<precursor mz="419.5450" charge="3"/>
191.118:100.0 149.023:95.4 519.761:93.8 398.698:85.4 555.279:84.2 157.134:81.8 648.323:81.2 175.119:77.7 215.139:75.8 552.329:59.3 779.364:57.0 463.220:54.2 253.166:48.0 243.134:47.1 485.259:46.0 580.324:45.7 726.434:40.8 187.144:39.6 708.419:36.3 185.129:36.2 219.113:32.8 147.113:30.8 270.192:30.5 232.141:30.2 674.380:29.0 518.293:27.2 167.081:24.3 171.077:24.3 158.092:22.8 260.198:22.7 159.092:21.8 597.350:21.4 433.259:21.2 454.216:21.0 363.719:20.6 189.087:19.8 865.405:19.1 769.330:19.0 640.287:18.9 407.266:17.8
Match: FALEMYNRGR (99%)
Formula: C55H85N17O15S | Theoretical neutral mass: 1255.6132 Da | Precursor error: -0.0 ppm | Bond coverage: 6 of 9 | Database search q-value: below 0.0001 | Protein match: Cathepsin F (CTSF, A0A9L0THH0)
Fragment assignments: int(AL-CO) at 157.134, y1-NH3 at 158.092, y1 at 175.119, int(AL) at 185.129, a2 at 191.118, b2 at 219.113, y2 at 232.141, y4-NH3²⁺ at 243.134, y6²⁺ at 398.698, y7-H2O²⁺ at 454.216, y7²⁺ at 463.220, y4-NH3 at 485.259, y8²⁺ at 519.761, y9²⁺ at 555.279, y5-NH3 at 648.323, y6-NH3 at 779.364

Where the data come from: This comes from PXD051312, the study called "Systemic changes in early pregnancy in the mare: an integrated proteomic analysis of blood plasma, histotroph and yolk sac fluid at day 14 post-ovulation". Sample organism: Equus caballus. Proteins were subjected to digestion with trypsin. Ions fragmented via HCD.